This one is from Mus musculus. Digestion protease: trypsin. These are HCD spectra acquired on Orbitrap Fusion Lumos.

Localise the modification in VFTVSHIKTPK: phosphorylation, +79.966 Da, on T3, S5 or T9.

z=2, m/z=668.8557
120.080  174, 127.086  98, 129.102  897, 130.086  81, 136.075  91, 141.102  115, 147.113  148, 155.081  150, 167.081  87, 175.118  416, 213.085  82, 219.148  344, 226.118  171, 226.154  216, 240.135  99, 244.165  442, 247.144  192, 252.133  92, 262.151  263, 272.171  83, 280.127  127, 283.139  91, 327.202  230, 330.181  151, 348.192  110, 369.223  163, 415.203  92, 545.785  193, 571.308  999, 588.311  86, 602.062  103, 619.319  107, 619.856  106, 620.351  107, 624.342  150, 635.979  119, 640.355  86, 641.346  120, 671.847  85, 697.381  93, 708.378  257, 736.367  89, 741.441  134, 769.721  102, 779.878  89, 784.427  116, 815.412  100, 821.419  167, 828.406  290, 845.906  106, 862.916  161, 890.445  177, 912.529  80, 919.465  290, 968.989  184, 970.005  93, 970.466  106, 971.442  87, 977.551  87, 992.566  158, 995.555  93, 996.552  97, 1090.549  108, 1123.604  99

The assignment to T9 agrees with b7 at 784.427 and b8 at 912.529, while the assignment to S5 does not. The site that agrees with b3 at 348.192, b7 at 784.427 and y7 at 890.445 is T9 and not T3. T9 is the modified position, so the peptide reads VFTVSHIKT[Phospho]PK.

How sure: high, 99%
Labelled peaks: 129.102 y1-18, 244.165 y2, 219.148 a2, 327.202 y3-98, 226.154 y2-18, 545.785 y9^2, 247.144 b2, 890.445 y7, 120.080 imm(F), 330.181 b3-18, 147.113 y1, 784.427 b7, 348.192 b3, 619.319 y10^2, 130.086 y1-17, 912.529 b8